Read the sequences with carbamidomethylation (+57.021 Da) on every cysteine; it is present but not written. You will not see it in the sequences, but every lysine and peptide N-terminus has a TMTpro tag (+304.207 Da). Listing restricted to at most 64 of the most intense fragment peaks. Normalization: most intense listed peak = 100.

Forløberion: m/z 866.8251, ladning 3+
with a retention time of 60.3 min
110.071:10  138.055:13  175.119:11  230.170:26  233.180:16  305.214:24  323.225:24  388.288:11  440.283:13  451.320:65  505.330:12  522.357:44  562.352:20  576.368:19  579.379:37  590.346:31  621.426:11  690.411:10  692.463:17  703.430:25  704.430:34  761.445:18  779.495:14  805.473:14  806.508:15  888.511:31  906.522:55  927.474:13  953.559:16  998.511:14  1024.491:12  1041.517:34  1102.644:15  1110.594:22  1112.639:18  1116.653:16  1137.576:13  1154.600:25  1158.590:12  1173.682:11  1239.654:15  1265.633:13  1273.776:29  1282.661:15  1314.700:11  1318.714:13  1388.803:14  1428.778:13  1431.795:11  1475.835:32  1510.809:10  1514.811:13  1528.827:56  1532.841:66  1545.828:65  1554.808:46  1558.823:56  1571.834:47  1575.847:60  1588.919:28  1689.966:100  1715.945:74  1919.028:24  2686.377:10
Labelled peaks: {"305.214": "intact tag", "451.320": "y1", "505.330": "b2", "522.357": "y2", "576.368": "b3", "621.426": "y3", "704.430": "b4", "779.495": "y5", "805.473": "b5", "888.511": "b6-H2O", "906.522": "b6", "953.559": "y7", "1102.644": "b8", "1173.682": "b9", "1428.778": "b12-NH3", "1514.811": "b13-H2O"}
First choice: SIAQTTPVAGSQSLSSGTVAK, 99%
Calculated mass: 2597.4521 Da
Error: +0.5 ppm
Cleavages seen: 12 of 20
Residues whose order the peaks leave open: S1-I2, P7-V8, G10-L14, G17-T18

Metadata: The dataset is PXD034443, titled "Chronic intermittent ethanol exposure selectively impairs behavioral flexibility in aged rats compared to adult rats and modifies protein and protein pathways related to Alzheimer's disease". The sample material stems from Rattus norvegicus. Recorded for this sample: material: hippocampus; time: aged (70 weeks old at start); tmt mix: ethanol gavage and water gavage rats; fraction: 8. The protease used was trypsin. Note that the instrument was Q Exactive HF.